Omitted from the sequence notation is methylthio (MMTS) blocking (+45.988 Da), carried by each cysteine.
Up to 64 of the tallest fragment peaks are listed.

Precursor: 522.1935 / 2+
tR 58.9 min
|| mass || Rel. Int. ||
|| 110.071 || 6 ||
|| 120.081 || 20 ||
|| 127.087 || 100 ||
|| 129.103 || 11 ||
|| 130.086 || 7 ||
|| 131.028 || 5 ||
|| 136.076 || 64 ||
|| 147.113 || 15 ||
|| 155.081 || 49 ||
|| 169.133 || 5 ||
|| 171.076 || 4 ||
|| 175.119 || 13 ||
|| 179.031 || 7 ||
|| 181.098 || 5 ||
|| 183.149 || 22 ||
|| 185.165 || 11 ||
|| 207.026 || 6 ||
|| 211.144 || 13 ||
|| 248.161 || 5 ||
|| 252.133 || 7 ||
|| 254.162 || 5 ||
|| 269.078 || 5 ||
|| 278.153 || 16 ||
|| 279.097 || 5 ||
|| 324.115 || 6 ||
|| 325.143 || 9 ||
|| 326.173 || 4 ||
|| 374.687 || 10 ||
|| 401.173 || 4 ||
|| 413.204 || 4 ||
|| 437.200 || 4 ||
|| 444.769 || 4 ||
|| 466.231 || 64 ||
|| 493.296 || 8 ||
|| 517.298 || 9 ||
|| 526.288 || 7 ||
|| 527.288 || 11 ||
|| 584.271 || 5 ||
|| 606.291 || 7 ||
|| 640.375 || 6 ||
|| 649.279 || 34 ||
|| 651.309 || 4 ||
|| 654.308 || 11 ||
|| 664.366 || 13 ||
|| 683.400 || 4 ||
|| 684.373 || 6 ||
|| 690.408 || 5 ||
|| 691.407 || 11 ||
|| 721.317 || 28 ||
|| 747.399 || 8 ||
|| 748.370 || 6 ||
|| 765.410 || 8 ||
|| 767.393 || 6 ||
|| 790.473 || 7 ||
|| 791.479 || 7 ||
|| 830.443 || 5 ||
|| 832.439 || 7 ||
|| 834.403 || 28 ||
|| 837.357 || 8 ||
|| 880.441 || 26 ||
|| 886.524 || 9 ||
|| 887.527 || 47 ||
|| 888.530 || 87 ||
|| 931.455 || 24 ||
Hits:
1. GCSTPLCDR [probable]
Mods: only the fixed ones
Formula: C38H66N12O14S4
Theoretical neutral mass: 1042.3704 Da
Bond coverage: 3 of 8
From protein: Fatty acid CoA ligase Acsl3 (Acsl3, Q63151)
Residues: 423-431
Species: Rattus norvegicus
Neutral mass: 1042.372 Da
Order not fixed by the main ion series: G1-C2, S3-T4, P5-D8
Assignments:
- 175.119: y1
- 179.031: a2
- 207.026: b2
- 325.143: y5²⁺
- 649.279: y5
- 837.357: y7
Further peaks fit a co-eluting peptide: IPLDVNDMK (2+), giving y1 147.113, b2 211.144, y2 278.153, y5 606.291, y6 721.317, b7 767.393, y7 834.403, y8 931.455

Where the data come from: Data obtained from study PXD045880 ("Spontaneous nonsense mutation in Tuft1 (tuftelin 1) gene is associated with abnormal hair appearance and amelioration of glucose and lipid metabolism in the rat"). The sample comes from Rattus norvegicus. The proteins had been digested by trypsin. Which instrument and fragmentation? Orbitrap Exploris 480 and HCD.